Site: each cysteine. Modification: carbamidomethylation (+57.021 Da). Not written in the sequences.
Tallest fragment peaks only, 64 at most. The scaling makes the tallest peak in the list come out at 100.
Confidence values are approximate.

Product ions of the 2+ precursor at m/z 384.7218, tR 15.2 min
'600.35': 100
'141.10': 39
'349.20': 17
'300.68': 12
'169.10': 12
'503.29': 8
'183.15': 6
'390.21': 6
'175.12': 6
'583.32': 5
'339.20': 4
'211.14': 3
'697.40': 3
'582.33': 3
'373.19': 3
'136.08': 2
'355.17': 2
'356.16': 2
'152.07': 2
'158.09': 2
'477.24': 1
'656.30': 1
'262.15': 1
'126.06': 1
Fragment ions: 141.10 [a2] | 158.09 [y1-NH3] | 169.10 [b2] | 175.12 [y1] | 183.15 [internal PI-CO] | 211.14 [internal PI] | 262.15 [y2] | 300.68 [y5++] | 339.20 [internal PIQ] | 349.20 [y6++] | 373.19 [y3-NH3] | 390.21 [y3] | 503.29 [y4] | 582.33 [y5-H2O] | 583.32 [y5-NH3] | 600.35 [y5] | 697.40 [y6]
Proposed sequence: APPIQSR (high)
Mods: none
Theoretical neutral mass: 767.4290 Da
Mass error: +0.1 ppm
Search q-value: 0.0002
Species: Homo sapiens
Measured neutral mass: 767.429 Da

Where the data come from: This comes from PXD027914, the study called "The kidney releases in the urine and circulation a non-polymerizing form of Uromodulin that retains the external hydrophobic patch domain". Organism of origin: Homo sapiens. Proteolytic enzyme: trypsin. Fragmented using HCD.